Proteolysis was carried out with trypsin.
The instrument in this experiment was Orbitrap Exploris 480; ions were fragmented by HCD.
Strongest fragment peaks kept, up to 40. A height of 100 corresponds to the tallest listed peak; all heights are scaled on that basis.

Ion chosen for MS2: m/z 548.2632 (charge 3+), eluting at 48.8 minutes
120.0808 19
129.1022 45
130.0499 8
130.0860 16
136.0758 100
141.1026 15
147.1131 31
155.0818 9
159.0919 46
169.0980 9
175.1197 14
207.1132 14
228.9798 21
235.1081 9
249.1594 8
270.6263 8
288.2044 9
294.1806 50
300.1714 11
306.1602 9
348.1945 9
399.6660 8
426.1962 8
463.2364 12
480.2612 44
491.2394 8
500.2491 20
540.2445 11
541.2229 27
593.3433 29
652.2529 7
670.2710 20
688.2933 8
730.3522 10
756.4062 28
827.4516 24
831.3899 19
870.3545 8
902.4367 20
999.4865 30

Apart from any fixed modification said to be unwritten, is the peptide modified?
The answer is no.

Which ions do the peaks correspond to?
y1 147.1131
y2 294.1806
y3 480.2612
y4 593.3433
y5 756.4062
y6 827.4516
y1-H2O 129.1022
y1-NH3 130.0860
y3-NH3 463.2364
b4-NH3 426.1962
b5-H2O 540.2445
b5-NH3 541.2229
b5-H2O 2+ 270.6263
b6-NH3 670.2710
b7-H2O 2+ 399.6660
b8-NH3 870.3545
internal AY-CO 207.1132
internal AY 235.1081
internal LW 300.1714
internal AYL 348.1945
imm(F) 120.0808
imm(Y) 136.0758
imm(W) 159.0919

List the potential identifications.
QAKDDEEAYLWFK (0.99)

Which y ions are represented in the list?
y1, y2, y3, y4, y5 and y6.

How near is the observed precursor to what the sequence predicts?
That is an error of +0.2 ppm, since the calculated m/z is 548.2631.

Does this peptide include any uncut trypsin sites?
1, namely after K3.